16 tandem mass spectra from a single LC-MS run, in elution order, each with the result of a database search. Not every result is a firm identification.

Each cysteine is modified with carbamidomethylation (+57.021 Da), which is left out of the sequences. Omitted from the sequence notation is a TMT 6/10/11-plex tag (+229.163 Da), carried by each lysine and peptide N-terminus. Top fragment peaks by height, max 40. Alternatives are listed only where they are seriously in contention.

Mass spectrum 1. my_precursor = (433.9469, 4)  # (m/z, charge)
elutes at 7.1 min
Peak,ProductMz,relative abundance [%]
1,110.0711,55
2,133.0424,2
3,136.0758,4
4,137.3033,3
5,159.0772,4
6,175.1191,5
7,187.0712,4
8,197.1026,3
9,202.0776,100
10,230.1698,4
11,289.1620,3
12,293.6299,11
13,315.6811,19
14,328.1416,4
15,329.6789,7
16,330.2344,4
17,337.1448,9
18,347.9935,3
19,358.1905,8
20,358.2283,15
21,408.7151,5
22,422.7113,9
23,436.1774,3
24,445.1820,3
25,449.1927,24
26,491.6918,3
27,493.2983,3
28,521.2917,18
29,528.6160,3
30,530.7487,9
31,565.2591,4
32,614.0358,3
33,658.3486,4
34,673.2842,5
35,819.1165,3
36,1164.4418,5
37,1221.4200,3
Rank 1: QYHGETDSHCNR
P(correct): 0.99
Identified fragments:
* 175.12 = y1
* 289.16 = y2
* 449.19 = y3
* 293.63 = y4^2
* 673.28 = y5
* 337.14 = y5^2
* 445.18 = y7^2
* 358.23 = b1
* 521.29 = b2
* 658.35 = b3
* 329.68 = b3^2
* 358.19 = b4^2
* 422.71 = b5^2
* 530.75 = b7^2
* 328.14 = y5-18^2
* 436.18 = y7-18^2
* 565.26 = b8-18^2
* 330.23 = a1
* 493.30 = a2
* 159.08 = internal GE-28
* 187.07 = internal GE
* 110.07 = H immonium
* 133.04 = C(cam) immonium
* 136.08 = Y immonium
* 230.17 = cleaved tag

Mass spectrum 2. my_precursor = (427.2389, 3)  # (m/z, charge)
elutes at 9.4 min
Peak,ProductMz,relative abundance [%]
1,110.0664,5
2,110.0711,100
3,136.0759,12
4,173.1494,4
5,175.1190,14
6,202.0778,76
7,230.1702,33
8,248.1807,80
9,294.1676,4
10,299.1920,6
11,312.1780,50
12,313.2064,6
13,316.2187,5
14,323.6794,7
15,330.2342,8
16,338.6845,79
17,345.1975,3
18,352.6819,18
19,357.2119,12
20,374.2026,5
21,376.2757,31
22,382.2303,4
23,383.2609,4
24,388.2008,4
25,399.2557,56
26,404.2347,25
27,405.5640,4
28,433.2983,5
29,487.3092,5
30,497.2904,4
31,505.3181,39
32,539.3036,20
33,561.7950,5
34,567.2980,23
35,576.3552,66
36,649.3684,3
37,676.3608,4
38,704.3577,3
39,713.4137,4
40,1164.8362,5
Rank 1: SSYHAEK
P(correct): 0.98
Identified fragments:
* 376.28 = y1
* 505.32 = y2
* 576.36 = y3
* 713.41 = y4
* 357.21 = y4^2
* 404.23 = b2
* 567.30 = b3
* 704.36 = b4
* 352.68 = b4^2
* 388.20 = b5^2
* 487.31 = y2-18
* 539.30 = a3
* 676.36 = a4
* 110.07 = H immonium
* 136.08 = Y immonium
* 230.17 = cleaved tag

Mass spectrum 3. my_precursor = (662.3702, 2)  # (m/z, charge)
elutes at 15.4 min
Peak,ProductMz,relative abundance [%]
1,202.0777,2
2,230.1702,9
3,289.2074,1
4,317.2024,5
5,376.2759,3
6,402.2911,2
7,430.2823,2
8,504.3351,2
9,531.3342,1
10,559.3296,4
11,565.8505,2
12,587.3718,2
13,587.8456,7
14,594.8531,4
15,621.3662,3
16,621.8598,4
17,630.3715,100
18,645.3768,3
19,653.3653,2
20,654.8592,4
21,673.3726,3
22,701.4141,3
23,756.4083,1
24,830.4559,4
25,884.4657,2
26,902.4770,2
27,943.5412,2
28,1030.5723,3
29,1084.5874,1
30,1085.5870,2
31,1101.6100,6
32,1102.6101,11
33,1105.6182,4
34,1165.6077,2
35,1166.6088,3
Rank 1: SIENM(+15.99)QK
P(correct): 0.90
Identified fragments:
* 376.28 = y1
* 504.34 = y2
* 317.20 = b1
* 430.28 = b2
* 559.33 = b3
* 673.37 = b4
* 587.37 = y3-64
* 701.41 = y4-64
* 830.46 = y5-64
* 943.54 = y6-64
* 756.41 = b5-64
* 884.47 = b6-64
* 289.21 = a1
* 402.29 = a2
* 531.33 = a3
* 645.38 = a4
* 630.37 = precursor-64^2
* 653.37 = precursor-18^2
* 230.17 = cleaved tag

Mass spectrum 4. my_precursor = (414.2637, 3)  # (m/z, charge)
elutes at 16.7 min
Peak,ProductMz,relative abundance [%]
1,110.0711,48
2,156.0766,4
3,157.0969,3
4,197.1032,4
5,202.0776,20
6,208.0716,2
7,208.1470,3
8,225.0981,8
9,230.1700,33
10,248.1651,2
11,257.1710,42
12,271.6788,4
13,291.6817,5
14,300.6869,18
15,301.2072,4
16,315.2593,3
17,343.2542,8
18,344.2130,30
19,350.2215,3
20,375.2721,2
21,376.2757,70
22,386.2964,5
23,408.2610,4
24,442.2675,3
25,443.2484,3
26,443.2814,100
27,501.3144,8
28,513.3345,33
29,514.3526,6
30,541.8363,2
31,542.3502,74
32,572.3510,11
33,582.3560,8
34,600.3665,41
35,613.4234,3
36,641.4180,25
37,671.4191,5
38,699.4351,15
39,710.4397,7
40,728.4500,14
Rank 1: NVVVSHK
P(correct): 0.99
Identified fragments:
* 376.28 = y1
* 513.33 = y2
* 257.17 = y2^2
* 600.37 = y3
* 300.69 = y3^2
* 699.44 = y4
* 350.22 = y4^2
* 344.21 = b1
* 443.28 = b2
* 542.35 = b3
* 641.42 = b4
* 728.45 = b5
* 582.36 = y3-18
* 291.68 = y3-18^2
* 710.44 = b5-18
* 514.35 = a3
* 613.42 = a4
* 408.26 = precursor-18^3
* 197.10 = internal SH-28
* 225.10 = internal SH
* 110.07 = H immonium
* 230.17 = cleaved tag

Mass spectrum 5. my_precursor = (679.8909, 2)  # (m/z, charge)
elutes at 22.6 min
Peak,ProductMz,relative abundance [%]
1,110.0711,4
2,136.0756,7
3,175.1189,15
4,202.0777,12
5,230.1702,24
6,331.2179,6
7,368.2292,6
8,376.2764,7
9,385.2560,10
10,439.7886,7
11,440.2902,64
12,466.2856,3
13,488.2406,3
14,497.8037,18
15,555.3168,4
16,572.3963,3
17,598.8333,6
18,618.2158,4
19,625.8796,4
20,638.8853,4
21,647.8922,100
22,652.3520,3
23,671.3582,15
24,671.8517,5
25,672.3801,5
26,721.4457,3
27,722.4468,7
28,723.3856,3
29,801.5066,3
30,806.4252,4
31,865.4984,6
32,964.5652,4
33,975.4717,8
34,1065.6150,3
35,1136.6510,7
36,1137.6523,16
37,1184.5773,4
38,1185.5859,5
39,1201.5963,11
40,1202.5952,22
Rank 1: TYGTAM(+15.99)IK
P(correct): 0.90
Identified fragments:
* 376.28 = y1
* 865.50 = y6
* 331.22 = b1
* 652.35 = b4
* 723.39 = b5
* 572.40 = y3-64
* 801.51 = y6-64
* 964.57 = y7-64
* 806.43 = b6-64
* 466.29 = a2
* 647.89 = precursor-64^2
* 136.08 = Y immonium
* 230.17 = cleaved tag

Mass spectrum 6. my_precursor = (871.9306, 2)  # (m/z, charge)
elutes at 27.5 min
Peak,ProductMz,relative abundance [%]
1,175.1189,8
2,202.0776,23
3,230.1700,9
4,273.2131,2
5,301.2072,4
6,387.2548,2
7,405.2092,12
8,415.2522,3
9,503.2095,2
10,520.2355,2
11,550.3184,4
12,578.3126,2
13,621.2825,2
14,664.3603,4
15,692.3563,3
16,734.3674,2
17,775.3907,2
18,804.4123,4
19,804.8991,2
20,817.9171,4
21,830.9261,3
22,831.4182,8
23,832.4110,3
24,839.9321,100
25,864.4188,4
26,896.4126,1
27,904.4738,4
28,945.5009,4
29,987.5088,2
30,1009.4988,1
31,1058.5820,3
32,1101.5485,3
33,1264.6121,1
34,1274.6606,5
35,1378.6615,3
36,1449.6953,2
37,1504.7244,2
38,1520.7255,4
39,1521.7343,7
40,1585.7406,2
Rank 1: ANYNM(+15.99)GLITDTER
P(correct): 0.99
Identified fragments:
* 175.12 = y1
* 405.21 = y3
* 520.24 = y4
* 621.28 = y5
* 734.37 = y6
* 904.47 = y8
* 301.21 = b1
* 415.25 = b2
* 578.31 = b3
* 692.36 = b4
* 896.41 = b6
* 1009.50 = b7
* 503.21 = y4-17
* 987.51 = y9-64
* 1101.55 = y10-64
* 1264.61 = y11-64
* 1378.66 = y12-64
* 775.39 = b5-64
* 832.41 = b6-64
* 945.50 = b7-64
* 1058.58 = b8-64
* 1274.66 = b10-64
* 273.21 = a1
* 387.25 = a2
* 550.32 = a3
* 664.36 = a4
* 839.93 = precursor-64^2
* 230.17 = cleaved tag

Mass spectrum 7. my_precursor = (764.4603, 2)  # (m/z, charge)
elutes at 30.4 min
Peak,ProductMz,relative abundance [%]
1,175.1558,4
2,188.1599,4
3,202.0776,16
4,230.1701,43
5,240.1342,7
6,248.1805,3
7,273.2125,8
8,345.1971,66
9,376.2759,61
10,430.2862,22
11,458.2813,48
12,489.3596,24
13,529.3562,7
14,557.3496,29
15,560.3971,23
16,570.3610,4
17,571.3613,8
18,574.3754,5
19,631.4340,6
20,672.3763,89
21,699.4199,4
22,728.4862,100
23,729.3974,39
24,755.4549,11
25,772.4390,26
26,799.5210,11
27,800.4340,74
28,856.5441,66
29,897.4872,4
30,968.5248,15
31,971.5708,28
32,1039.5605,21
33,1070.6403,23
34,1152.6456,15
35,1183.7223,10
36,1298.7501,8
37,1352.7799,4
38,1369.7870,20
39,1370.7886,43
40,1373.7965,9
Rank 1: DIVDGAPAAIK
P(correct): 0.99
Identified fragments:
* 376.28 = y1
* 489.36 = y2
* 560.40 = y3
* 631.43 = y4
* 728.49 = y5
* 799.52 = y6
* 856.54 = y7
* 971.57 = y8
* 1070.64 = y9
* 1183.72 = y10
* 345.20 = b1
* 458.28 = b2
* 557.35 = b3
* 672.38 = b4
* 729.40 = b5
* 800.43 = b6
* 897.49 = b7
* 968.52 = b8
* 1039.56 = b9
* 1152.65 = b10
* 430.29 = a2
* 529.36 = a3
* 772.44 = a6
* 755.45 = precursor-18^2
* 240.13 = internal APA
* 230.17 = cleaved tag

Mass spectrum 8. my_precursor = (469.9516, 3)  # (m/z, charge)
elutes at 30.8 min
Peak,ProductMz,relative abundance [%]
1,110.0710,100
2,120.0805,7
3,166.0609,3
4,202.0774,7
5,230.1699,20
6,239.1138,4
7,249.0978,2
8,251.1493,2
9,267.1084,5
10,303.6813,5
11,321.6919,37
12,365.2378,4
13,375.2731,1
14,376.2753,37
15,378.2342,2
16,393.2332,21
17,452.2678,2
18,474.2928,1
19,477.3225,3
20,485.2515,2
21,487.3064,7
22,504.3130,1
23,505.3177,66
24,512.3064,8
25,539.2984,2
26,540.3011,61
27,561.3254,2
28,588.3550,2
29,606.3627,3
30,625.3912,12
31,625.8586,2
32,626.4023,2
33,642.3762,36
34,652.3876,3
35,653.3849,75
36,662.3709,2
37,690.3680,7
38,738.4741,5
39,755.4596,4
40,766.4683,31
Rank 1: YFLIHEK
P(correct): 0.99
Identified fragments:
* 376.28 = y1
* 505.32 = y2
* 642.38 = y3
* 321.69 = y3^2
* 755.46 = y4
* 378.23 = y4^2
* 393.23 = b1
* 540.30 = b2
* 653.38 = b3
* 766.47 = b4
* 452.27 = b5^2
* 487.31 = y2-18
* 365.24 = a1
* 512.31 = a2
* 625.39 = a3
* 738.47 = a4
* 239.11 = internal HE-28
* 249.10 = internal HE-18
* 251.15 = internal IH
* 267.11 = internal HE
* 110.07 = H immonium
* 120.08 = F immonium
* 230.17 = cleaved tag

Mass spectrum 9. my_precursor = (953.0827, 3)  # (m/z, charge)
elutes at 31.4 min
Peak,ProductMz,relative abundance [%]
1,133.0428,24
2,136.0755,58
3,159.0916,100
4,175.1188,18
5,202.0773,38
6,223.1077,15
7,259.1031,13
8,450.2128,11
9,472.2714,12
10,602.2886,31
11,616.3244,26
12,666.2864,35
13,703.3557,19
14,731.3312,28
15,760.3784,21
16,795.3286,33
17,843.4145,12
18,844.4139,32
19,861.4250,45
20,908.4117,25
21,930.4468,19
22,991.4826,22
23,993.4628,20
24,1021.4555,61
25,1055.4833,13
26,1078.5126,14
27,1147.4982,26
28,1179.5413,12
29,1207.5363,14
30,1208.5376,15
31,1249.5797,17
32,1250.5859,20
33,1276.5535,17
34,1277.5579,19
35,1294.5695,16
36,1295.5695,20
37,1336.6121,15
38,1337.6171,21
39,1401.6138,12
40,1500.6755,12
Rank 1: NQGSSGTCWSYSGNSFLESEM(+15.99)QR
P(correct): 0.99
Identified fragments:
* 175.12 = y1
* 450.21 = y3
* 666.29 = y5
* 795.33 = y6
* 908.41 = y7
* 1055.48 = y8
* 472.27 = b2
* 616.32 = b4
* 703.36 = b5
* 760.38 = b6
* 861.43 = b7
* 1021.46 = b8
* 1207.54 = b9
* 1294.57 = b10
* 602.29 = y5-64
* 731.33 = y6-64
* 844.41 = y7-64
* 991.48 = y8-64
* 1078.51 = y9-64
* 1249.58 = y11-64
* 1295.57 = y11-18
* 1336.61 = y12-64
* 843.41 = b7-18
* 1276.55 = b10-18
* 993.46 = a8
* 1179.54 = a9
* 259.10 = internal SGN
* 133.04 = C(cam) immonium
* 136.08 = Y immonium
* 159.09 = W immonium
* 1208.54 = b9 M+1
* 1250.59 = y11-64 M+1
* 1277.56 = b10-18 M+1
* 1337.62 = y12-64 M+1

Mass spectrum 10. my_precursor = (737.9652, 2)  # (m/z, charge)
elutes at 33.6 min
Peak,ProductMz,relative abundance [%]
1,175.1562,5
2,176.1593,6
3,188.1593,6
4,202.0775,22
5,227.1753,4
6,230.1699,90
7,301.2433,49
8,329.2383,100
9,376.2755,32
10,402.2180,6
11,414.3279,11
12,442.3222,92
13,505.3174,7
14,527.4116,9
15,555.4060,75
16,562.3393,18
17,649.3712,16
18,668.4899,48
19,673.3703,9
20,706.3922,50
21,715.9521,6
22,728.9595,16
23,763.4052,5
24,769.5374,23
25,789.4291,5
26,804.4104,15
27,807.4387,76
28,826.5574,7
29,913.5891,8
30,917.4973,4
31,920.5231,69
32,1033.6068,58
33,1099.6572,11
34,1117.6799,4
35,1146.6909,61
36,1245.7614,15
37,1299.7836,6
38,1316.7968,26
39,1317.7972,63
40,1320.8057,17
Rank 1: VIILTGSGEK
P(correct): 0.90
Next best: VLIITGSGEK, probability 0.10
Identified fragments (top candidate):
* 376.28 = y1
* 505.32 = y2
* 562.34 = y3
* 649.37 = y4
* 706.39 = y5
* 807.44 = y6
* 920.52 = y7
* 1033.61 = y8
* 1146.69 = y9
* 329.24 = b1
* 442.32 = b2
* 555.41 = b3
* 668.49 = b4
* 769.54 = b5
* 826.56 = b6
* 913.59 = b7
* 1099.66 = b9
* 789.43 = y6-18
* 301.24 = a1
* 414.33 = a2
* 527.41 = a3
* 728.96 = precursor-18^2
* 227.18 = internal II
* 230.17 = cleaved tag

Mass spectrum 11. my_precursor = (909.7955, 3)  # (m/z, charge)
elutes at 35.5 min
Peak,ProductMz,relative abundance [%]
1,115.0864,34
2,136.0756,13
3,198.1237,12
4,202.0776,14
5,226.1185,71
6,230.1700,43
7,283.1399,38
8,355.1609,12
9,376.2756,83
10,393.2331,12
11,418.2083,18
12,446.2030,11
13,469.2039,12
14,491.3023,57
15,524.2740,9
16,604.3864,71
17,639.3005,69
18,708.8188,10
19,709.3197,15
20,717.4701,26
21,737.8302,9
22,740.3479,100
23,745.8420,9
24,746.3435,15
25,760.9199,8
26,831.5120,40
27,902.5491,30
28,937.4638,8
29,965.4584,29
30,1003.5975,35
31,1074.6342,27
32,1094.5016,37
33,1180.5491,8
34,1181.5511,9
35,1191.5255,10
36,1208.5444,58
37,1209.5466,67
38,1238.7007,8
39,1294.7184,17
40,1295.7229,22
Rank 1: YMDTPQENPQGYATANLLDK
P(correct): 0.99
Identified fragments:
* 376.28 = y1
* 491.30 = y2
* 604.39 = y3
* 717.47 = y4
* 831.51 = y5
* 902.55 = y6
* 1003.60 = y7
* 1074.63 = y8
* 1294.72 = y10
* 393.23 = b1
* 524.27 = b2
* 639.30 = b3
* 740.35 = b4
* 965.46 = b6
* 1094.50 = b7
* 1208.54 = b8
* 1191.53 = b8-17
* 937.46 = a6
* 1180.55 = a8
* 198.12 = internal PQ-28
* 226.12 = internal PQ
* 283.14 = internal PQG
* 355.16 = internal PQE
* 446.20 = internal PQGY
* 469.20 = internal PQEN
* 136.08 = Y immonium
* 230.17 = cleaved tag
* 1181.55 = a8 M+1
* 1209.55 = b8 M+1
* 1295.72 = y10 M+1

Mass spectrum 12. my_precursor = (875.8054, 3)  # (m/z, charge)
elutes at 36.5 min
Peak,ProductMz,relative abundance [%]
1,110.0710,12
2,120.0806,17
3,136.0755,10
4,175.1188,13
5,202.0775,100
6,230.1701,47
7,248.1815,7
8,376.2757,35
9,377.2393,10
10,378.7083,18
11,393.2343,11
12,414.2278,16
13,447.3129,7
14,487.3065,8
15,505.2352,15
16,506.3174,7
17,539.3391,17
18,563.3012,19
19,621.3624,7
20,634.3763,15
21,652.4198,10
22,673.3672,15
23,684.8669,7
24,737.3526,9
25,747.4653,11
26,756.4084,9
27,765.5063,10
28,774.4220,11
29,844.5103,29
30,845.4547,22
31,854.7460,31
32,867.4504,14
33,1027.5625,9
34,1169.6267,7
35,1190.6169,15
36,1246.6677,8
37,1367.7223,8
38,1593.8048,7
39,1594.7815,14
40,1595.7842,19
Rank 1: AGDTVTAISVNPTDSSDLLYK
P(correct): 0.90
Identified fragments:
* 376.28 = y1
* 539.34 = y2
* 652.42 = y3
* 765.51 = y4
* 1169.63 = y8
* 1367.72 = y10
* 673.37 = b5
* 774.42 = b6
* 845.45 = b7
* 756.41 = b6-18
* 1027.56 = b9-18
* 136.08 = Y immonium
* 230.17 = cleaved tag

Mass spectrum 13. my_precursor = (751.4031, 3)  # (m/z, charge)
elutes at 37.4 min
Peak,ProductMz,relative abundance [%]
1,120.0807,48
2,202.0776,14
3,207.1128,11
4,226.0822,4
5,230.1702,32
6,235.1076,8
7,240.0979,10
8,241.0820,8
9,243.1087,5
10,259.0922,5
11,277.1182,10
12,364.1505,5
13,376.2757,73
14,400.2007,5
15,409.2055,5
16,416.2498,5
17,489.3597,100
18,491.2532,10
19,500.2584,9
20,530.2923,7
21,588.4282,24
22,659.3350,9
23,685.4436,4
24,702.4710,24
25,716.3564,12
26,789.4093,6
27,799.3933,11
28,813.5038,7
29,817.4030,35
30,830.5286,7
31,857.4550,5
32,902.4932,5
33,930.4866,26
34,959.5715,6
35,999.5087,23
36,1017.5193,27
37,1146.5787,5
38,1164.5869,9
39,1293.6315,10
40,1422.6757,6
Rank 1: WNEGTLSFEEQNVIK
P(correct): 0.99
Identified fragments:
* 376.28 = y1
* 489.36 = y2
* 588.43 = y3
* 702.47 = y4
* 830.53 = y5
* 959.57 = y6
* 416.25 = b1
* 530.29 = b2
* 659.34 = b3
* 716.36 = b4
* 817.40 = b5
* 930.49 = b6
* 1017.52 = b7
* 1164.59 = b8
* 1293.63 = b9
* 1422.68 = b10
* 685.44 = y4-17
* 813.50 = y5-17
* 799.39 = b5-18
* 999.51 = b7-18
* 1146.58 = b8-18
* 789.41 = a5
* 902.49 = a6
* 207.11 = internal SF-28
* 235.11 = internal SF
* 241.08 = internal EE-18
* 243.11 = internal QN
* 259.09 = internal EE
* 277.12 = internal FE
* 364.15 = internal SFE
* 120.08 = F immonium
* 230.17 = cleaved tag

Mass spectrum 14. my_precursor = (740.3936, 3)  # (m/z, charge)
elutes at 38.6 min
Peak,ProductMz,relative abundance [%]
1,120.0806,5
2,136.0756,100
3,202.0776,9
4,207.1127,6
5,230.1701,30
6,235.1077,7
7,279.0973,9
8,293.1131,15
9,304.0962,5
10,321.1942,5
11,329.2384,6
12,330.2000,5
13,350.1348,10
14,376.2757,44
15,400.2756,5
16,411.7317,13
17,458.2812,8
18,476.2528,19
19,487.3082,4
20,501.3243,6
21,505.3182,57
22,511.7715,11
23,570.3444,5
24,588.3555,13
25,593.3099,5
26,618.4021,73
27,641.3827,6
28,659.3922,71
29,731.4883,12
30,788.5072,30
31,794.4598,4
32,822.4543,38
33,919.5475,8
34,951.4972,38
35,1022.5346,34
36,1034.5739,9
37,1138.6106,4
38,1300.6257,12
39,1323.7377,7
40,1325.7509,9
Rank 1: VATSAYEAYDMGILEK
P(correct): 0.99
Identified fragments:
* 376.28 = y1
* 505.32 = y2
* 618.40 = y3
* 731.49 = y4
* 788.51 = y5
* 919.55 = y6
* 1034.57 = y7
* 329.24 = b1
* 400.28 = b2
* 501.32 = b3
* 588.36 = b4
* 659.39 = b5
* 822.45 = b6
* 951.50 = b7
* 1022.53 = b8
* 1300.63 = b10
* 487.31 = y2-18
* 570.34 = b4-18
* 641.38 = b5-18
* 794.46 = a6
* 207.11 = internal AY-28
* 235.11 = internal AY
* 279.10 = internal YD
* 293.11 = internal YE
* 304.10 = internal DMG
* 350.13 = internal AYD
* 136.08 = Y immonium
* 230.17 = cleaved tag

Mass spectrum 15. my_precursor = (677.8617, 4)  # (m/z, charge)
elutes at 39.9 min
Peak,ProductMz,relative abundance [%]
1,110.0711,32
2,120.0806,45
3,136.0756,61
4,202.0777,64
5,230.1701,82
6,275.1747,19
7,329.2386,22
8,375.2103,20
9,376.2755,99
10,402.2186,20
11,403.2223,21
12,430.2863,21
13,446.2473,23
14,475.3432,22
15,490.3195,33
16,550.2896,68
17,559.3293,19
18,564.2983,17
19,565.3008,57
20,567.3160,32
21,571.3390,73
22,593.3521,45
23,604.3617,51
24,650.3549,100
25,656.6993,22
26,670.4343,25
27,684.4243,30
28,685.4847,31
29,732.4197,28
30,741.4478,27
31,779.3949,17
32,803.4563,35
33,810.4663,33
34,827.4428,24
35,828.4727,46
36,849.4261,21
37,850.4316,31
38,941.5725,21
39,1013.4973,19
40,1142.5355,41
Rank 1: VNQIGSLSETMAAVQM(+15.99)AQNNK
P(correct): 0.60
Next best: VNQIGSLSETM(+15.99)AAVQMAQNNK, probability 0.25
Identified fragments (top candidate):
* 376.28 = y1
* 490.32 = y2
* 604.36 = y3
* 732.42 = y4
* 803.46 = y5
* 329.24 = b1
* 571.34 = b3
* 684.42 = b4
* 741.45 = b5
* 828.47 = b6
* 810.47 = b6-18
* 230.17 = cleaved tag

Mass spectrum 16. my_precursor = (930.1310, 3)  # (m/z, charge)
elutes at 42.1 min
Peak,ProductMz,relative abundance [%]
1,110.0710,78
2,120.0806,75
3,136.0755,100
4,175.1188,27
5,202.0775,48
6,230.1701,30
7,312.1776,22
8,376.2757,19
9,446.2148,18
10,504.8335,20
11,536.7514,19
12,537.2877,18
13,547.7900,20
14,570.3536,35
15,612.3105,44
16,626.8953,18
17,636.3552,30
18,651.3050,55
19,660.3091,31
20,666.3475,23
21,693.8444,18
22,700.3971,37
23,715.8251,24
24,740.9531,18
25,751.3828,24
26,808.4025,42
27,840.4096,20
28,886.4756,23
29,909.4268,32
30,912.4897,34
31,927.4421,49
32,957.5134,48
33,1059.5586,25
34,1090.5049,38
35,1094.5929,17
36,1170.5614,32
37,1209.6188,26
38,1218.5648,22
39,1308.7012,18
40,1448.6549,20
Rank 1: NWAVWAHEYVEDFPGQQDVLR
P(correct): 0.90
Identified fragments:
* 175.12 = y1
* 912.49 = y8
* 1059.56 = y9
* 700.40 = b4
* 886.48 = b5
* 957.51 = b6
* 547.79 = b7^2
* 612.31 = b8^2
* 693.84 = b9^2
* 110.07 = H immonium
* 120.08 = F immonium
* 136.08 = Y immonium
* 230.17 = cleaved tag

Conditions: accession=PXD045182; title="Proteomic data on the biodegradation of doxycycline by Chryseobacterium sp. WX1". Sample source (organism): Chryseobacterium sp. P567. Proteins were proteolysed with trypsin. Instrument: Orbitrap Exploris 480, HCD.